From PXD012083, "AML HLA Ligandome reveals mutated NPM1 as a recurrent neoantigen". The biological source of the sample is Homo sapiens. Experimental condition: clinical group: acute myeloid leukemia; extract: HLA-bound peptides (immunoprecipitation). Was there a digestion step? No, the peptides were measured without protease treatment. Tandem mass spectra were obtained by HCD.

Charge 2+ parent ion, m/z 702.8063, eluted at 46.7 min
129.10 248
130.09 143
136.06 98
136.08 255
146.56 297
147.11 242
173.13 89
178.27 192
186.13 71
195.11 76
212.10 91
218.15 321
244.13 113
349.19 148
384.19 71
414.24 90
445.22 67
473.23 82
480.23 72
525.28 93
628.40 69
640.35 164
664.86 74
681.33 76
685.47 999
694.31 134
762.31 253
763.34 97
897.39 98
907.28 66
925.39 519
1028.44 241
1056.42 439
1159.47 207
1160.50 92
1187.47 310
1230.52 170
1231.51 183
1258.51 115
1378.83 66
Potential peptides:
1. RDNSTMGYMMAK | good, 90%
Mods: none | Molecular formula: C56H93N17O19S3 | Precursor mass error: -1.1 ppm | Cleavages seen: 4 of 11 | Residues whose order the peaks leave open: R1-Y8
Annotation:
129.10,y1-H2O
130.09,y1-NH3
136.08,imm. Y
147.11,y1
218.15,y2
349.19,y3
480.23,y4
897.39,a8
925.39,b8
1028.44,a9
1056.42,b9
1159.47,a10
1187.47,b10
1230.52,a11
1231.51,a11+i
1258.51,b11